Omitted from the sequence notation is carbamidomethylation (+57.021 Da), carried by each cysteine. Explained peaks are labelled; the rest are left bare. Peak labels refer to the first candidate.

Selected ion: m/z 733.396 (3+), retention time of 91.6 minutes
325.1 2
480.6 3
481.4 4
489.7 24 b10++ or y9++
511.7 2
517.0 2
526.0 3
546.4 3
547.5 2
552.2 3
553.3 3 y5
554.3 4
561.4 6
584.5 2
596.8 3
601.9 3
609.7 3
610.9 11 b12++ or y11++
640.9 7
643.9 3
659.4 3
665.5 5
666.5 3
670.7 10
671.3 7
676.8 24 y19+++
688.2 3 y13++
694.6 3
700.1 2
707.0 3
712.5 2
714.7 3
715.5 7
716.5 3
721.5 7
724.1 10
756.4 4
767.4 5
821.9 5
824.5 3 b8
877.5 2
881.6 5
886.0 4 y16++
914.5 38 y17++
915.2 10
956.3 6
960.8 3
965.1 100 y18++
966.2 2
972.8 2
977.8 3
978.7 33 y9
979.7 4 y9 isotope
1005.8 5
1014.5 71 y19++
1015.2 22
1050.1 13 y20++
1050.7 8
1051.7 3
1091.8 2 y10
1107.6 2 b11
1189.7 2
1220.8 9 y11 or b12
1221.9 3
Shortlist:
1. VAVTGQMHGPELPNTIEVLGK(+8) [confident, 99%]
Mods: a heavy SILAC label on K21
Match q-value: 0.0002
Protein match: Glutamate--tRNA ligase (gltX, A6QEI0)
Position in protein: 453-473
Order taken from the database: Q6-H8, G9-E11, P13-I16, E17-K21

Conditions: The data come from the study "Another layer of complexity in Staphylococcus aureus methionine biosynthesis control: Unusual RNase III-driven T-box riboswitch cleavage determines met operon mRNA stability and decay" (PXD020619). This sample is of Staphylococcus aureus subsp. aureus str. Newman origin. The protein sample was treated with trypsin for digestion. Peptide fragmentation: CID. Expect fragment mass errors of up to 0.5 m/z.